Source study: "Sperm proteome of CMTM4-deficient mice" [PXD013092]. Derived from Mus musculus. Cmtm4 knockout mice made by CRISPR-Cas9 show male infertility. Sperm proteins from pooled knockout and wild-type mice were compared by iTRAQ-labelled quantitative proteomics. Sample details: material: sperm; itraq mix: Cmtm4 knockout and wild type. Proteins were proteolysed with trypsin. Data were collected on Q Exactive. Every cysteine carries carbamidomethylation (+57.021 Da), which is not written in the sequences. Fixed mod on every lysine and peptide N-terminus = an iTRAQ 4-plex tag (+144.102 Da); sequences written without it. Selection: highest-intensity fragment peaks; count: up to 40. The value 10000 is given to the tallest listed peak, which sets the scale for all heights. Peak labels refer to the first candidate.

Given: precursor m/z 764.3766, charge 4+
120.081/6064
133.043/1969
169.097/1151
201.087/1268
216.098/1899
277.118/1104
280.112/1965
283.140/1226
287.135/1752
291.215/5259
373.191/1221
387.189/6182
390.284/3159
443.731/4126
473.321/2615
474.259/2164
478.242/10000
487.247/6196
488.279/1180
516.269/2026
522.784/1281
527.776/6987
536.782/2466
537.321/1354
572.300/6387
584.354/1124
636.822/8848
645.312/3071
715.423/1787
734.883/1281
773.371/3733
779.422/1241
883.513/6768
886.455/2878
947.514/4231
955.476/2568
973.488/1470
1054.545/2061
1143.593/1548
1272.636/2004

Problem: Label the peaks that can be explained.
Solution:
- 120.081: imm F
- 133.043: imm C(cam)
- 169.097: internal PA
- 201.087: internal AE
- 216.098: internal TN
- 277.118: internal FE
- 283.140: internal PAN
- 287.135: internal TNA
- 291.215: y1
- 387.189: b5^2+
- 390.284: y2
- 443.731: b6^2+
- 473.321: y3-CH4SO
- 474.259: y7^2+
- 478.242: b7-H2O^2+
- 487.247: b7^2+
- 488.279: a3
- 516.269: b3
- 527.776: b8-H2O^2+
- 536.782: b8^2+
- 537.321: y3
- 572.300: b9^2+
- 636.822: b10^2+
- 645.312: b4
- 715.423: y5-CH4SO
- 734.883: b12-H2O^2+
- 773.371: b5
- 779.422: y5
- 883.513: y7-CH4SO
- 886.455: b6
- 947.514: y7
- 955.476: b7-H2O
- 973.488: b7
- 1054.545: b8-H2O
- 1143.593: b9
- 1272.636: b10

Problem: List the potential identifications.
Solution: AYHEQLSVAEITNACFEPANQM[+15.9949]VK [0.99]

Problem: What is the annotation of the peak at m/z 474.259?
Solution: m/z 474.259 = y7^2+; the last 7 residues (PANQMVK), charge 2+.

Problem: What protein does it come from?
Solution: Tubulin alpha-1A chain (Tuba1a, P68369), residues 281 to 304; number of other genes with the same peptide: 4.

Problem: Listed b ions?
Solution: b3, b4, b5, b6, b7, b8, b9 and b10.

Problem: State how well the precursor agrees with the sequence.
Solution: The m/z should be 764.3780 in theory, so the error is -1.9 ppm.